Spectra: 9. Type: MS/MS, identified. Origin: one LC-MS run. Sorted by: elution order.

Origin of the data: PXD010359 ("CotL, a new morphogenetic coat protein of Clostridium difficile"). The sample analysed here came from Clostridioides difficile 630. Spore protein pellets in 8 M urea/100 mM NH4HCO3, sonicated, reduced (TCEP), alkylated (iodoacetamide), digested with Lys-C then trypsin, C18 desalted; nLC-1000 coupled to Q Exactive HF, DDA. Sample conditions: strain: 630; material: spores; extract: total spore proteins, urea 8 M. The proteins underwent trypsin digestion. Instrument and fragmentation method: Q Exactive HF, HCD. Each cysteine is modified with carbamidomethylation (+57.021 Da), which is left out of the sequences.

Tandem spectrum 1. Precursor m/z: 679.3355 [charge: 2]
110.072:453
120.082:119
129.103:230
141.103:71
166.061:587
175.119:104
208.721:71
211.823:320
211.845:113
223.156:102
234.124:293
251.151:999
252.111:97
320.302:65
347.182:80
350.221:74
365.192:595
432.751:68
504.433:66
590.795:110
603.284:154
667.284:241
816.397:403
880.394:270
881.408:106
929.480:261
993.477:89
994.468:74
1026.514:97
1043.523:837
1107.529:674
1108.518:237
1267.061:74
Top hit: IHNINVGNM[Oxidation]SSR (0.90)
Formula: C54H92N20O19S
Matched intensity: 66%
Backbone bonds with an ion: 5 of 11
Organism: Clostridioides difficile
Neutral mass: 1356.656 Da
Assigned peaks:
110.072 → immonium H
175.119 → y(1)
223.156 → a(2)
251.151 → b(2)
252.111 → int. HN
347.182 → b(3)-H2O
365.192 → b(3)
603.284 → y(6)-CH4SO
667.284 → y(6)
816.397 → y(8)-CH4SO
880.394 → y(8)
929.480 → y(9)-CH4SO
993.477 → y(9)
1043.523 → y(10)-CH4SO
1107.529 → y(10)

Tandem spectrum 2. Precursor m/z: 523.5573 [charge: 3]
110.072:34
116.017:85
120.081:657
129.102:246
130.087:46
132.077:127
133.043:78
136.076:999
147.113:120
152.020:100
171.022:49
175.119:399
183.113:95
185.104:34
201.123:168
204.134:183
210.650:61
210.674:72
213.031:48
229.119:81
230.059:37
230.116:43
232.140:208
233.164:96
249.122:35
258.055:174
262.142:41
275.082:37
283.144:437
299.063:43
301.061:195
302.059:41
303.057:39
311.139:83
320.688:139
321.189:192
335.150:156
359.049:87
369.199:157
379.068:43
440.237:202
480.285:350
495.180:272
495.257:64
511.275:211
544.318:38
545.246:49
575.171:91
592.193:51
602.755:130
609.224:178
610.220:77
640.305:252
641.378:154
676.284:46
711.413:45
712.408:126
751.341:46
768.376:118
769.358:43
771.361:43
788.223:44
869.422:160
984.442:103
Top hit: YFNCDTQEAAHGR (0.99)
Formula: C65H93N21O23S
Matched intensity: 45%
Backbone bonds with an ion: 9 of 12
Organism: Clostridioides difficile
Neutral mass: 1567.650 Da
Assigned peaks:
110.072 → immonium H
120.081 → immonium F
133.043 → immonium C(cam)
136.076 → immonium Y
175.119 → y(1)
185.104 → y(3)++
230.116 → int. TQ
232.140 → y(2)
275.082 → int. NC
283.144 → a(2)
311.139 → b(2)
369.199 → y(3)
440.237 → y(4)
511.275 → y(5)
751.341 → y(7)-NH3
768.376 → y(7)
869.422 → y(8)
984.442 → y(9)

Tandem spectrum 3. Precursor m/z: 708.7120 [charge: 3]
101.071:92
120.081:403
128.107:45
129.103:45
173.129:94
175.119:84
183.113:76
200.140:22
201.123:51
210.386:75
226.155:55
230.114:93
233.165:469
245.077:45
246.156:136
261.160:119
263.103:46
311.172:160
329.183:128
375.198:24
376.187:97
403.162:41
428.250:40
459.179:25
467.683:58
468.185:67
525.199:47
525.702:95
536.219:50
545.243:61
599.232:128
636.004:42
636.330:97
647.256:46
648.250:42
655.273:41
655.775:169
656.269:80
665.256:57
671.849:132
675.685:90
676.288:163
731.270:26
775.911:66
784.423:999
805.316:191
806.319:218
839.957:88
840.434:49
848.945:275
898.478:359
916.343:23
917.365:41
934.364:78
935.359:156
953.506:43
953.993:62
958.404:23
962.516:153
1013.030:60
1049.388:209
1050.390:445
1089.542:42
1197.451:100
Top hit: VTQVEPKPRPVQETQMTR (0.90)
Formula: C90H154N28O29S
Matched intensity: 40%
Backbone bonds with an ion: 8 of 17
Neutral mass: 2123.114 Da
Assigned peaks:
101.071 → immonium Q
173.129 → a(2)
175.119 → y(1)
183.113 → b(2)-H2O
201.123 → b(2)
311.172 → b(3)-H2O
329.183 → b(3)
428.250 → b(4)
636.330 → b(6)-H2O
671.849 → y(11)++
775.911 → y(13)-NH3++
784.423 → y(13)++
840.434 → y(14)-NH3++
848.945 → y(14)++
898.478 → y(15)++
953.506 → y(16)-H2O++
953.993 → y(16)-NH3++
962.516 → y(16)++
1013.030 → y(17)++
1089.542 → y(9)

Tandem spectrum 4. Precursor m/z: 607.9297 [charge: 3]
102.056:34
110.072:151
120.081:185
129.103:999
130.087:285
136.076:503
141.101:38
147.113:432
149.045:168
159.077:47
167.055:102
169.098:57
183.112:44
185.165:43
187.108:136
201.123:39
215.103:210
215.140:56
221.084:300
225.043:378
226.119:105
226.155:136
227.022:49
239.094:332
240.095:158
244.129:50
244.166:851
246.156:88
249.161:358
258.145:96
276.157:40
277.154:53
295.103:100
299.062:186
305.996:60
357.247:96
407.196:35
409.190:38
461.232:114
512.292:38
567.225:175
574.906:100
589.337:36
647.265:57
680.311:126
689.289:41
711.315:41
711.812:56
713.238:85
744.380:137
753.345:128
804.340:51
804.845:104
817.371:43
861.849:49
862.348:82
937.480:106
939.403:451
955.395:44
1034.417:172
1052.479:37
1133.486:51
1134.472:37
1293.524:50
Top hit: VDADKCVGCHLCMEK (0.99)
Formula: C72H120N22O25S4
Matched intensity: 38%
Backbone bonds with an ion: 12 of 14
Organism: Clostridioides difficile
Neutral mass: 1820.767 Da
Assigned peaks:
102.056 → immonium E
110.072 → immonium H
129.103 → y(1)-H2O
130.087 → y(1)-NH3
147.113 → y(1)
187.108 → a(2)
215.103 → b(2)
258.145 → a(3)
276.157 → y(2)
407.196 → y(3)
409.190 → y(6)++
567.225 → y(4)
574.906 → y(14)+++
647.265 → y(10)++
680.311 → y(5)
689.289 → b(6)
711.315 → y(11)++
711.812 → y(11)++ isotope
804.340 → y(13)++
817.371 → y(6)
861.849 → y(14)++
862.348 → y(14)++ isotope
1034.417 → y(8)
1133.486 → y(9)
1293.524 → y(10)

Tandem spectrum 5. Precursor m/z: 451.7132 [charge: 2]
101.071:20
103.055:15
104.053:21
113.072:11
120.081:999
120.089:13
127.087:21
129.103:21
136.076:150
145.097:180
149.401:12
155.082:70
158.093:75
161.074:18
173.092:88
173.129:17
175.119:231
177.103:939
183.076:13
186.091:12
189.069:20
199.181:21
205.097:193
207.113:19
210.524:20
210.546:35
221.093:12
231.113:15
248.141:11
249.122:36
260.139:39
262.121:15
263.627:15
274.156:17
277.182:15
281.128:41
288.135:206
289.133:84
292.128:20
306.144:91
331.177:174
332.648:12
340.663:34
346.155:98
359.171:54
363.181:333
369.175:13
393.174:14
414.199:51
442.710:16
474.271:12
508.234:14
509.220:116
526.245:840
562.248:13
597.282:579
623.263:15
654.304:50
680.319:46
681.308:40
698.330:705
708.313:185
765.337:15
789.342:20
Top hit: GFTAYGMR (0.99)
Formula: C40H59N11O11S
Matched intensity: 88%
Backbone bonds with an ion: 5 of 7
Organism: Clostridioides difficile
Neutral mass: 901.412 Da
Assigned peaks:
104.053 → immonium M
120.081 → immonium F
136.076 → immonium Y
145.097 → int. TA-CO
155.082 → int. TA-H2O
158.093 → y(1)-NH3
161.074 → int. GM-CO
173.092 → int. TA
175.119 → y(1)
177.103 → a(2)
189.069 → int. GM
205.097 → b(2)
221.093 → int. YG
231.113 → int. FT-H2O
249.122 → int. FT
263.627 → y(4)++
288.135 → b(3)-H2O
289.133 → y(2)-NH3
292.128 → int. AYG
306.144 → b(3)
340.663 → y(6)-H2O++
346.155 → y(3)-NH3
359.171 → b(4)-H2O
363.181 → y(3)
393.174 → int. TAYG
414.199 → y(7)-H2O++
442.710 → p-H2O++
508.234 → y(4)-H2O
509.220 → y(4)-NH3
526.245 → y(4)
597.282 → y(5)
680.319 → y(6)-H2O
681.308 → y(6)-NH3
698.330 → y(6)

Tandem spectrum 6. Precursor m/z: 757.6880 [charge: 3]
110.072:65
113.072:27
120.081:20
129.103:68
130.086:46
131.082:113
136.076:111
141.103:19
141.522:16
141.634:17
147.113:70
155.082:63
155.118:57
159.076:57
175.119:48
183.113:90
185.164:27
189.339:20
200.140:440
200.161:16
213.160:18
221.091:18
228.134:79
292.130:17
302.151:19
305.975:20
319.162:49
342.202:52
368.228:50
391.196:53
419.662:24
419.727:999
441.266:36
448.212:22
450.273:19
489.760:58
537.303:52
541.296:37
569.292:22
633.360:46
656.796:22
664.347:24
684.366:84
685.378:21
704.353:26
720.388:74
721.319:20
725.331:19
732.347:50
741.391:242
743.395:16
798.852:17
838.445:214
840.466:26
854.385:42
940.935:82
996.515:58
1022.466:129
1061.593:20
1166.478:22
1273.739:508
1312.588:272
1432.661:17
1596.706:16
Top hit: NLYGVQFHPEVEHCLEGDK (0.99)
Formula: C100H147N27O32S
Matched intensity: 32%
Backbone bonds with an ion: 8 of 18
Organism: Clostridioides difficile
Neutral mass: 2270.042 Da
Assigned peaks:
110.072 → immonium H
120.081 → immonium F
129.103 → y(1)-H2O
130.086 → y(1)-NH3
136.076 → immonium Y
147.113 → y(1)
200.140 → a(2)
228.134 → b(2)
319.162 → y(3)
391.196 → b(3)
656.796 → y(11)++
721.319 → y(6)
725.331 → y(12)++
798.852 → y(13)++
854.385 → y(14)-NH3++
940.935 → y(16)++
1022.466 → y(17)++
1312.588 → y(11)
1596.706 → y(13)

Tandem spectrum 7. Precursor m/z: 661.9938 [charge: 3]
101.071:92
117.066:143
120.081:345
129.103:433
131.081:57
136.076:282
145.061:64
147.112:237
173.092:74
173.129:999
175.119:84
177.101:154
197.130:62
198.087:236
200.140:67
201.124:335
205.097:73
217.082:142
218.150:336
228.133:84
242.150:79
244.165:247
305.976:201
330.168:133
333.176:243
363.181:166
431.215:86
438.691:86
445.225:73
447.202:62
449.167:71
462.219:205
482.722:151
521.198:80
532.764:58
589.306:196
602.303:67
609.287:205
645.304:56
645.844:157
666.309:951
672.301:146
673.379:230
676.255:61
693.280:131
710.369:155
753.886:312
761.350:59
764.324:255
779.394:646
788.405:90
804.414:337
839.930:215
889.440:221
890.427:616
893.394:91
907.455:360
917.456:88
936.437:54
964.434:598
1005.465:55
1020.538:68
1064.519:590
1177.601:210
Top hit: TVDKDGYNAIQIGFEDAK (0.99)
Formula: C87H134N22O31
Matched intensity: 61%
Backbone bonds with an ion: 11 of 17
Organism: Clostridioides difficile
Neutral mass: 1982.960 Da
Assigned peaks:
101.071 → immonium Q
120.081 → immonium F
129.103 → y(1)-H2O
136.076 → immonium Y
147.112 → y(1)
173.129 → a(2)
177.101 → int. GF-CO
200.140 → y(2)-H2O
201.124 → b(2)
205.097 → int. GF
218.150 → y(2)
242.150 → int. IQ
333.176 → y(3)
438.691 → b(8)-NH3++
445.225 → y(8)-H2O++
447.202 → b(8)++
449.167 → int. GFED
462.219 → y(4)
482.722 → b(9)++
609.287 → y(5)
666.309 → y(6)
761.350 → b(7)-H2O
779.394 → y(7)
889.440 → y(8)-H2O
890.427 → y(8)-NH3
893.394 → b(8)
907.455 → y(8)
936.437 → a(9)
964.434 → b(9)
1020.538 → y(9)

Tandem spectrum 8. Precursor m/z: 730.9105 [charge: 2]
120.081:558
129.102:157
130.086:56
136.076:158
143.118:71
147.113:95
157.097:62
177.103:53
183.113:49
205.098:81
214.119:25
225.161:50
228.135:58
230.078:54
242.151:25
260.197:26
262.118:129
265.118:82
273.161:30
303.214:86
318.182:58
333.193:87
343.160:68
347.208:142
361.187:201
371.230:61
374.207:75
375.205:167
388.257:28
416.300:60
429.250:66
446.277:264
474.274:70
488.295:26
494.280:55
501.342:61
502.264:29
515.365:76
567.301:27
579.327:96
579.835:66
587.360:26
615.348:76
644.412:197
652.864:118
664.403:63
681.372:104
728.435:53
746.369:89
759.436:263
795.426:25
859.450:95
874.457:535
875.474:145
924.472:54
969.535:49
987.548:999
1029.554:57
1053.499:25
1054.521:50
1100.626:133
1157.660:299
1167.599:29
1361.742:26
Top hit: VGFGIIDDEVIRK (0.99)
Formula: C66H109N17O20
Matched intensity: 72%
Backbone bonds with an ion: 12 of 12
Organism: Clostridioides difficile
Neutral mass: 1459.806 Da
Assigned peaks:
120.081 → immonium F
129.102 → a(2)
130.086 → y(1)-NH3
147.113 → y(1)
157.097 → b(2)
177.103 → int. GF-CO
205.098 → int. GF
262.118 → int. GFG
303.214 → y(2)
318.182 → int. FGI
333.193 → a(4)
361.187 → b(4)
375.205 → int. GFGI
416.300 → y(3)
446.277 → a(5)
474.274 → b(5)
494.280 → y(8)++
515.365 → y(4)
579.327 → y(10)++
587.360 → b(6)
644.412 → y(5)
652.864 → y(11)++
681.372 → y(12)++
759.436 → y(6)
874.457 → y(7)
969.535 → y(8)-H2O
987.548 → y(8)
1100.626 → y(9)
1157.660 → y(10)
1361.742 → y(12)

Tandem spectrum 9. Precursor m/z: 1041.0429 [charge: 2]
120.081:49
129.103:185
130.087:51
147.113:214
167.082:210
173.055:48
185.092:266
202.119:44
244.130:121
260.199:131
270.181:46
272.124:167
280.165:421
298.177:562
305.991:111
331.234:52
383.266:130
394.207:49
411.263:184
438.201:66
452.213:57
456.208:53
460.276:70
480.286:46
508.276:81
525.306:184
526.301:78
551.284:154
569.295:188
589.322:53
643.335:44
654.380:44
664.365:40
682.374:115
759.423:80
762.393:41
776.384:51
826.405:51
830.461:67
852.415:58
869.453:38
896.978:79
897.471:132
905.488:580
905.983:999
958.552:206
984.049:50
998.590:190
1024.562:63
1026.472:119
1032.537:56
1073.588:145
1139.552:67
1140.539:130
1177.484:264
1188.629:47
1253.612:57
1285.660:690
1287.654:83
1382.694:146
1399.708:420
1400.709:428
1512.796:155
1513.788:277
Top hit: DGVPSIINPDDKAGLEEAIK (0.99)
Formula: C90H149N23O33
Matched intensity: 79%
Backbone bonds with an ion: 16 of 19
Organism: Clostridioides difficile
Neutral mass: 2080.071 Da
Assigned peaks:
129.103 → y(1)-H2O
130.087 → y(1)-NH3
147.113 → y(1)
167.082 → int. PS-H2O
173.055 → b(2)
185.092 → int. PS
244.130 → a(3)
260.199 → y(2)
272.124 → b(3)
280.165 → int. PSI-H2O
298.177 → int. PSI
331.234 → y(3)
411.263 → int. PSII
438.201 → b(5)-H2O
456.208 → b(5)
460.276 → y(4)
525.306 → int. PSIIN
551.284 → b(6)-H2O
569.295 → b(6)
589.322 → y(5)
643.335 → y(12)++
654.380 → a(7)
664.365 → b(7)-H2O
682.374 → b(7)
759.423 → y(7)
830.461 → y(8)
896.978 → y(17)-NH3++
905.488 → y(17)++
905.983 → y(17)++ isotope
958.552 → y(9)
1032.537 → p-NH3++
1073.588 → y(10)
1188.629 → y(11)
1285.660 → y(12)
1382.694 → y(13)-NH3
1399.708 → y(13)
1400.709 → y(13) isotope
1512.796 → y(14)
1513.788 → y(14) isotope